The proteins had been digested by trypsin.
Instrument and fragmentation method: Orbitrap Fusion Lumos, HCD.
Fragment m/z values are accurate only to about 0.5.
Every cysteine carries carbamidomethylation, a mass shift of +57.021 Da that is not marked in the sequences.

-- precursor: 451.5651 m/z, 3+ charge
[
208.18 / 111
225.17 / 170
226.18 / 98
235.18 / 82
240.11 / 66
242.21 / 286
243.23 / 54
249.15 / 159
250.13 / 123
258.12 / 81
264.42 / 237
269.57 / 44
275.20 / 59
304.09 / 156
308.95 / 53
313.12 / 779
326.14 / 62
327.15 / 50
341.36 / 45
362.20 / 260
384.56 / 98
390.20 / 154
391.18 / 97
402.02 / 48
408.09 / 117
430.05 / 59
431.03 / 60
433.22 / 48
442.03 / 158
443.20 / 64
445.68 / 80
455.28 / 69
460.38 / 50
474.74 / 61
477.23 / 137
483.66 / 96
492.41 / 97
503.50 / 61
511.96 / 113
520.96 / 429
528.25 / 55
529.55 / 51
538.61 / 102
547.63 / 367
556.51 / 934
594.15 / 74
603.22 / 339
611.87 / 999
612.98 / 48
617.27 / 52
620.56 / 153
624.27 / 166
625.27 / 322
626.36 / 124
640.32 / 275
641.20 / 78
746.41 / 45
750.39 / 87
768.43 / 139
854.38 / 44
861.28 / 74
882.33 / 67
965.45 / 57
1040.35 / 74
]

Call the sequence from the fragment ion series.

For precursor m/z 451.5651 and charge 3+: neutral mass 1351.673 Da.

y ions, from the C-terminus, starting at water plus a proton (19.018):
y2 275.20: +256.18 = tentatively K/Q + K/Q
y3 362.20: +87.00 = S
y4 477.23: +115.03 = D
y5 640.32: +163.09 = Y
y6 768.43: +128.11 = K/Q
y7 882.33: +113.90 = N
MH+ - last y ion: 470.35 = an unassigned stretch

Reading from the N-terminal end, the b series starts at a proton (1.007):
b2 242.21: +241.20 = perhaps K/Q + L/I (order unknown)
b3 313.12: +70.91 = A

From b 313.12, y 882.33 and the neutral mass: 158.24 = perhaps A + S, or G + T (order unknown)

Together the steps give [gap 241.20]A[gap 158.24]N(K/Q)YDS[gap 256.18], with each open stretch written as its mass.

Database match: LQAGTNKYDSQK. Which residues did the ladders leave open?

- LQ: calculated 241.143, observed 241.20
- GT: calculated 158.069, observed 158.24
- QK: calculated 256.154, observed 256.18
The peptide's calculated mass is 1351.673 Da.

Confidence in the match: firm, 99%
Interpreted peaks:
| m/z | ion |
|---|---|
| 556.51 | y10(2+) |
| 313.12 | b3 |
| 520.96 | y9(2+) |
| 242.21 | b2 |
| 640.32 | y5 |
| 362.20 | y3 |
| 225.17 | b2-NH3 |
| 442.03 | y7(2+) |
| 620.56 | y11(2+) |
| 768.43 | y6 |
| 477.23 | y4 |
| 511.96 | y9-H2O(2+) |
| 384.56 | y6(2+) |
| 492.41 | y8(2+) |
| 750.39 | y6-H2O |
| 258.12 | y2-NH3 |
| 641.20 | y5 isotope |
| 882.33 | y7 |
| 275.20 | y2 |
| 965.45 | y8-H2O |